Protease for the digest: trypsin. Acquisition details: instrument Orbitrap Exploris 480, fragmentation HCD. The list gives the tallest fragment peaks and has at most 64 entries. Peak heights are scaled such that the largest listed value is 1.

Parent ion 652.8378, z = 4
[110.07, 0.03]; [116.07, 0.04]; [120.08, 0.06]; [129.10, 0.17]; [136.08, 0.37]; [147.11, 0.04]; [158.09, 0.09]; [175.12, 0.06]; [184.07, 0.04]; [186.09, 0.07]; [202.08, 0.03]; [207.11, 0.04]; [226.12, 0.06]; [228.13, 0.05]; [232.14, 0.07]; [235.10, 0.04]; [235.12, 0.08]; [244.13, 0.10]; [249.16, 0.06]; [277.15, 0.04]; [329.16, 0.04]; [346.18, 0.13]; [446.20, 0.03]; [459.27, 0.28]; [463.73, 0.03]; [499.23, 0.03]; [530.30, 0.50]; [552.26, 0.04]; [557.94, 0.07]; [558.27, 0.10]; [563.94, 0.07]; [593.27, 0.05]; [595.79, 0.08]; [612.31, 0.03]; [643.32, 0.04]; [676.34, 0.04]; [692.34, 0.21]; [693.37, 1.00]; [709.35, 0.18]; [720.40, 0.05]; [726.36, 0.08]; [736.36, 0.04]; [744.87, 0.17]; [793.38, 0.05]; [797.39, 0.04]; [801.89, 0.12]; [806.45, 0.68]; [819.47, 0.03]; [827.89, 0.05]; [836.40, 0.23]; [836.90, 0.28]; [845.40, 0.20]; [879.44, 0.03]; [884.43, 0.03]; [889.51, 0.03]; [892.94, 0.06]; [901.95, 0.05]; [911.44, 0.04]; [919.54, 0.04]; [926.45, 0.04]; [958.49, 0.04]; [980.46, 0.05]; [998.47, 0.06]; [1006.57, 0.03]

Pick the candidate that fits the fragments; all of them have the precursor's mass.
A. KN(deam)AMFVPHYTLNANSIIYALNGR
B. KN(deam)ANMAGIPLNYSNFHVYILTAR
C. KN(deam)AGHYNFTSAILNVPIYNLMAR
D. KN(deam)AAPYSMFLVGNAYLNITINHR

A, that is, KN(deam)AMFVPHYTLNANSIIYALNGR.

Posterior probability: 98%
What each peak is: 110.07 = H immonium, 120.08 = F immonium, 136.08 = Y immonium, 158.09 = y1-17, 175.12 = y1, 184.07 = internal-NS-18, 186.09 = internal-NA, 202.08 = internal-NS, 226.12 = b2-18, 228.13 = internal-LN, 232.14 = y2, 235.12 = internal-PH, 244.13 = b2, 249.16 = internal-IY-28, 277.15 = internal-IY, 329.16 = y3-17, 346.18 = y3, 446.20 = b4, 459.27 = y4, 463.73 = b8^2, 499.23 = internal-PHYT, 530.30 = y5, 563.94 = b15^3, 593.27 = b5, 595.79 = b10^2, 612.31 = internal-PHYTL, 643.32 = b11-18^2, 676.34 = y6-17, 692.34 = b6, 693.37 = y6, 709.35 = b12^2, 726.36 = internal-PHYTLN, 736.36 = b13-17^2, 744.87 = b13^2, 793.38 = b14-17^2, 801.89 = b14^2, 806.45 = y7, 836.40 = b15-18^2, 836.90 = b15-18^2 iso1, 845.40 = b15^2, 892.94 = b16-18^2, 901.95 = b16^2, 919.54 = y8, 926.45 = b8, 958.49 = b17^2, 1006.57 = y9